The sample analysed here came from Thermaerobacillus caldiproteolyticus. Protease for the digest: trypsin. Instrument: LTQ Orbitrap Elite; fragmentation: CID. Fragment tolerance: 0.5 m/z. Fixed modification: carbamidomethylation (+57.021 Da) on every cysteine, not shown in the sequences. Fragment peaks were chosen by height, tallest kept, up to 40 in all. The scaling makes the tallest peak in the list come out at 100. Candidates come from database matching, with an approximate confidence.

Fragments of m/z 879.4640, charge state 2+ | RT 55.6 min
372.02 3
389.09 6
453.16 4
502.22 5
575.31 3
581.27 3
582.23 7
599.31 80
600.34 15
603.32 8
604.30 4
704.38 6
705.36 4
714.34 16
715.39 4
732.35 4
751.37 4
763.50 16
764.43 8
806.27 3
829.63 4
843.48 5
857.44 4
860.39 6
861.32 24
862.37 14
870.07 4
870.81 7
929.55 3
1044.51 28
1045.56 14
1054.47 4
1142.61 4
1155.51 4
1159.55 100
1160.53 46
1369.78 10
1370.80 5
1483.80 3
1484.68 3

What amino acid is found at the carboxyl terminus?
Lysine, i.e. K.

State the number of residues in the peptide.
Number of residues: 16.

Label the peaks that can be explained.
y3 (389.09), y4 (502.22), y5 (599.31), y6 (714.34), y10 (1054.47), y11 (1155.51), b5 (603.32), b6 (704.38), b9 (929.55), b10 (1044.51), b11 (1159.55), b13 (1369.78), b14 (1483.80), y5-H2O (581.27), y5-NH3 (582.23), b11-NH3 (1142.61), a5 (575.31), y5 M+1 (600.34), b5 M+1 (604.30), y6 M+1 (715.39), b10 M+1 (1045.56), b11 M+1 (1160.53), b13 M+1 (1370.80), b14 M+1 (1484.68)

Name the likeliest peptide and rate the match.
RIAYVTGPADDPINQK
Est. probability: 0.99
Lower-ranked matches: none close

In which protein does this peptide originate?
Catabolite control protein A (HNR31_000587, A0A7W0BXQ5), residues 179 to 194.